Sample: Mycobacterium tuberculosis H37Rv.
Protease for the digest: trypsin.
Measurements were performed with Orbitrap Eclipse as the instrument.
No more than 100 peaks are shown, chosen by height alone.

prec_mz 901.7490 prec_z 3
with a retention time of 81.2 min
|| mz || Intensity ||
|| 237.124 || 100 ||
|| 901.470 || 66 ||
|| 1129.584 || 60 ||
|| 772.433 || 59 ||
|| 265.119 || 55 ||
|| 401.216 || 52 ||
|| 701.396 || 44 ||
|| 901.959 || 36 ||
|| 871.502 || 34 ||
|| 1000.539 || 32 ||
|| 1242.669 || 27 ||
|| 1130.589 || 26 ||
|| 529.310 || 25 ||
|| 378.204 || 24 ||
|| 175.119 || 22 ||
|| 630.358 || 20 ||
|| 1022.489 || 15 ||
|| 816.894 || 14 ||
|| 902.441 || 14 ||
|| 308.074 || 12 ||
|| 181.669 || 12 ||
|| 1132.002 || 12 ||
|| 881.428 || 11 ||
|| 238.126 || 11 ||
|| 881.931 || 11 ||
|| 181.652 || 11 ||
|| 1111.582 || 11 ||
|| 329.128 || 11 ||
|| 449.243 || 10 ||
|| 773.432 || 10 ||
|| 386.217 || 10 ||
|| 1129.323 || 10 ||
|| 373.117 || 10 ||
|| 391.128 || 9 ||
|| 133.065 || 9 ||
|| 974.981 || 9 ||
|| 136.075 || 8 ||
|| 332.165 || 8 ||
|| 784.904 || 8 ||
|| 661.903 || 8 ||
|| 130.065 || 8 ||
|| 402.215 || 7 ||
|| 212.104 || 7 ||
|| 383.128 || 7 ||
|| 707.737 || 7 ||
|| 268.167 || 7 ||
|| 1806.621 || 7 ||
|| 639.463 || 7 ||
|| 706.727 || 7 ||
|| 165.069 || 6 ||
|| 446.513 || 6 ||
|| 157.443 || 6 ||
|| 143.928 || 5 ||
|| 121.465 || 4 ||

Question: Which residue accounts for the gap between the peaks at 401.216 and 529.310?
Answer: A difference of 128.094 is observed; it matches lysine (K), residue mass 128.095.

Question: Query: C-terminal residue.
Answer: R = arginine.

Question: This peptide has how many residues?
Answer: It has 24 residues.

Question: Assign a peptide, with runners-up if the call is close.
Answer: TYLAM(ox)C(cam)SVEGGM(ox)EIEEVAATKPER (0.99)

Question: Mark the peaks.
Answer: y1 (175.119), y3 (401.216), y4 (529.310), y5 (630.358), y6 (701.396), y7 (772.433), y8 (871.502), y9 (1000.539), y10 (1129.584), y11 (1242.669), y15 2+ (816.894), y16 2+ (881.428), b2 (265.119), b3 (378.204), b4 (449.243), y10-H2O (1111.582), y15-CH4SO 2+ (784.904), a2 (237.124), int M(ox)C(cam) (308.074), int LAM(ox) (332.165), int EGGM(ox) (391.128), imm Y (136.075), a2 isotope (238.126), y7 isotope (773.432), y16 2+ isotope (881.931), y10 isotope (1130.589)

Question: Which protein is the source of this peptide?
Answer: Succinate--CoA ligase [ADP-forming] subunit beta (sucC, P9WGC5), residues 112 to 135.

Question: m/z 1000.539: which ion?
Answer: m/z: 1000.539 | Ion: y9 | Description: the last 9 residues (EVAATKPER), charge 1+

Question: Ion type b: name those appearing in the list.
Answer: b2, b3 and b4.